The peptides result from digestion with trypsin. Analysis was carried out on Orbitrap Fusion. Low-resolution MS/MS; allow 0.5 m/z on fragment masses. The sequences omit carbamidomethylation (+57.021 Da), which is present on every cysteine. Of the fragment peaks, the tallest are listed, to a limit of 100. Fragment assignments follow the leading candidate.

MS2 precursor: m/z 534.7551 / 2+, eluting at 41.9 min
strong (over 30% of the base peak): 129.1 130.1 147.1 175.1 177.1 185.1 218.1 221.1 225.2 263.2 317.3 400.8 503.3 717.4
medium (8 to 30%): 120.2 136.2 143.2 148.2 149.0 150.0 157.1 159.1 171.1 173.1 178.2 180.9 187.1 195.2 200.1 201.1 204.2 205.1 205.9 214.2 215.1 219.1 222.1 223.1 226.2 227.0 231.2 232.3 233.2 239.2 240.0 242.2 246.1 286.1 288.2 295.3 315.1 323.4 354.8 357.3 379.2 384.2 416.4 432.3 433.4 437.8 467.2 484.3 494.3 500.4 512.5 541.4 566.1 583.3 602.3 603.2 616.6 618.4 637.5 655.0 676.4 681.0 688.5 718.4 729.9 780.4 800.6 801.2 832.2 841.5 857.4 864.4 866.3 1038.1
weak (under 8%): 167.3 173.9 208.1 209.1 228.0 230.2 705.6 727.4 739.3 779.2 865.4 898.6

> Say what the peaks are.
{"147.1": "y1 +K", "218.1": "y2 +A", "317.3": "y3 +V", "432.3": "y4 +D", "503.3": "y5 +A", "602.3": "y6 +V", "717.4": "y7 +D", "864.4": "y8 +M[+15.9949]", "205.1": "b2 +GF", "467.2": "b4 +M[+15.9949]D", "129.1": "y1-H2O", "130.1": "y1-NH3", "200.1": "y2-H2O", "187.1": "b2-H2O", "177.1": "a2", "120.2": "immonium F", "718.4": "y7 M+1", "865.4": "y8 M+1"}

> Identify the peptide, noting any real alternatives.
GFM[+15.9949]DVADVAK (confidence 99%)

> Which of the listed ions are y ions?
y1, y2, y3, y4, y5, y6, y7 and y8.

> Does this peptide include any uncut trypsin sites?
None.